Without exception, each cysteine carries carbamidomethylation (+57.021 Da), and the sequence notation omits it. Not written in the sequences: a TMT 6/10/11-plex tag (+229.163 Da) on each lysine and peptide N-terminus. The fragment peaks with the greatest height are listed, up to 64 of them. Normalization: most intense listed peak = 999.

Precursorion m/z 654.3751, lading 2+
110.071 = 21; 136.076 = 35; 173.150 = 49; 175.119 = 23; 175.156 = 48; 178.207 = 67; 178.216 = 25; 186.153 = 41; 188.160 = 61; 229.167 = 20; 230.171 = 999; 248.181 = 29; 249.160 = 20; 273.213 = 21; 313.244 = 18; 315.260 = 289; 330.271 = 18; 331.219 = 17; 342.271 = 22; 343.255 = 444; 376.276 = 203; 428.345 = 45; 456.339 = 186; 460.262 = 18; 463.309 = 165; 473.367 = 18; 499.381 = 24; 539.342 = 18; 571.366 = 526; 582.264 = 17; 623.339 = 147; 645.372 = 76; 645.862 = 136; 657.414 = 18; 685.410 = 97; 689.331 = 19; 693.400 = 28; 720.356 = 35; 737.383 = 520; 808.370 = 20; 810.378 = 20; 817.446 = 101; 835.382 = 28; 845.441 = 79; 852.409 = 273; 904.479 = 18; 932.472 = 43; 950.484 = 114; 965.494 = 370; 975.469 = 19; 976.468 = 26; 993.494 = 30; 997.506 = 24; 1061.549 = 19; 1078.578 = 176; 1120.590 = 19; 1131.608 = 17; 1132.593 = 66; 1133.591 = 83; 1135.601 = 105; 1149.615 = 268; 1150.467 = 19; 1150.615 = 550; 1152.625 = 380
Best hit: LLDNCSK
Confidence: confident, 99%
Calculated monoisotopic mass: 1306.7321 Da
Error: +2.7 ppm
Explained intensity: 65%
Cleavages seen: 6 of 6
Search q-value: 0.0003
Protein match: Acrosin (CFI, A0ABI7ZBP8)
Protein positions: 571-577
Neutral mass: 1306.736 Da
Assigned peaks:
110.071 = 21 [n/a]; 136.076 = 35 [n/a]; 173.150 = 49 [n/a]; 175.119 = 23 [n/a]; 175.156 = 48 [n/a]; 178.207 = 67 [n/a]; 178.216 = 25 [n/a]; 186.153 = 41 [n/a]; 188.160 = 61 [n/a]; 229.167 = 20 [n/a]; 230.171 = 999 [cleaved tag]; 248.181 = 29 [n/a]; 249.160 = 20 [n/a]; 273.213 = 21 [n/a]; 313.244 = 18 [n/a]; 315.260 = 289 [a1]; 330.271 = 18 [n/a]; 331.219 = 17 [n/a]; 342.271 = 22 [n/a]; 343.255 = 444 [b1]; 376.276 = 203 [y1]; 428.345 = 45 [a2]; 456.339 = 186 [b2]; 460.262 = 18 [n/a]; 463.309 = 165 [y2]; 473.367 = 18 [n/a]; 499.381 = 24 [n/a]; 539.342 = 18 [n/a]; 571.366 = 526 [b3]; 582.264 = 17 [n/a]; 623.339 = 147 [y3]; 645.372 = 76 [parent-H2O++]; 645.862 = 136 [parent-NH3++]; 657.414 = 18 [a4]; 685.410 = 97 [b4]; 689.331 = 19 [n/a]; 693.400 = 28 [n/a]; 720.356 = 35 [y4-NH3]; 737.383 = 520 [y4]; 808.370 = 20 [n/a]; 810.378 = 20 [n/a]; 817.446 = 101 [a5]; 835.382 = 28 [y5-NH3]; 845.441 = 79 [b5]; 852.409 = 273 [y5]; 904.479 = 18 [a6]; 932.472 = 43 [b6]; 950.484 = 114 [n/a]; 965.494 = 370 [y6]; 975.469 = 19 [n/a]; 976.468 = 26 [n/a]; 993.494 = 30 [n/a]; 997.506 = 24 [n/a]; 1061.549 = 19 [n/a]; 1078.578 = 176 [n/a]; 1120.590 = 19 [n/a]; 1131.608 = 17 [n/a]; 1132.593 = 66 [n/a]; 1133.591 = 83 [n/a]; 1135.601 = 105 [n/a]; 1149.615 = 268 [n/a]; 1150.467 = 19 [n/a]; 1150.615 = 550 [n/a]; 1152.625 = 380 [n/a]

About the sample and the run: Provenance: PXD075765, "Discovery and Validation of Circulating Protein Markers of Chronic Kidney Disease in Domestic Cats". The sample is from Felis catus. The enzyme used for digestion was trypsin. Data acquired on Orbitrap Fusion Lumos.